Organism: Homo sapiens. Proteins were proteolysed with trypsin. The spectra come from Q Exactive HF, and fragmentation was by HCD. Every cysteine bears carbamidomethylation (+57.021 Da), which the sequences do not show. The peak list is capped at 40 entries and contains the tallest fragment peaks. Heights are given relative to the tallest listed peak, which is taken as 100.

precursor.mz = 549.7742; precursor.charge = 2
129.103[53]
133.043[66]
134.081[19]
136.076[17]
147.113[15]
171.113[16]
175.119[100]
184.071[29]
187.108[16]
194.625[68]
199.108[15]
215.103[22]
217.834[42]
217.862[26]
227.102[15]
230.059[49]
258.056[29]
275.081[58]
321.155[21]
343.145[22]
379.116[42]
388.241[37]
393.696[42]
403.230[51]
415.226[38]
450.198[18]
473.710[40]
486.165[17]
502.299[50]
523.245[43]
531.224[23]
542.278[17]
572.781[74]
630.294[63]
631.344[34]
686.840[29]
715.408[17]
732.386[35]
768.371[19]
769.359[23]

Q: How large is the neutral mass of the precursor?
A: First m/z − 1.00728, then × 2: 1097.534 Da.

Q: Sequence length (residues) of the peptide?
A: It contains 10 residues.

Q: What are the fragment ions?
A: 175.119 -> y1, 403.230 -> y3, 502.299 -> y4, 415.226 -> y7^2, 732.386 -> y6, 631.344 -> y5, 450.198 -> b5-H2O

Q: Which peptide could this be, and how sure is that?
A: [-17.0265]-QASPTEVVER
Certainty: almost certain

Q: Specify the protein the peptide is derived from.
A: Pumilio homolog 2 (PUM2, Q8TB72), residues 180 to 189.

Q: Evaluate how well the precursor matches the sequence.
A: Against the calculated m/z of 549.7749, the error is -1.3 ppm.

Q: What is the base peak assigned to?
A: What appears at m/z 175.119 is y1, namely the last residue (R), charge 1+.

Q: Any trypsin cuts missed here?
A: No missed sites.